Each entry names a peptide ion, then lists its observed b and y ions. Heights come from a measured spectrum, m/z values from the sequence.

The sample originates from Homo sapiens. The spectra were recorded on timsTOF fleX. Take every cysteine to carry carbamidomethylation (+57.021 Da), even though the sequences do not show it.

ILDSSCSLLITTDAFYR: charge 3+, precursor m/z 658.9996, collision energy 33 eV
772.362,71.78 y6
873.410,31.76 y7
876.413,37.65 b8
986.494,100.00 y8
989.497,77.64 b9
1099.578,23.54 y9
1102.581,41.19 b10
1203.629,12.94 b11

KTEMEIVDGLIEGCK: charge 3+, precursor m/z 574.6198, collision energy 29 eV
891.424,68.51 y8
946.455,20.37 b8
990.492,100.00 y9
1003.477,74.07 b9
1116.561,38.89 b10

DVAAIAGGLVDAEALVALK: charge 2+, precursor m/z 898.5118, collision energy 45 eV
814.503,41.50 y8
929.530,100.00 y9
982.520,52.83 b11
1028.599,41.50 y10
1053.557,39.62 b12
1141.683,49.05 y11
1255.726,18.87 y13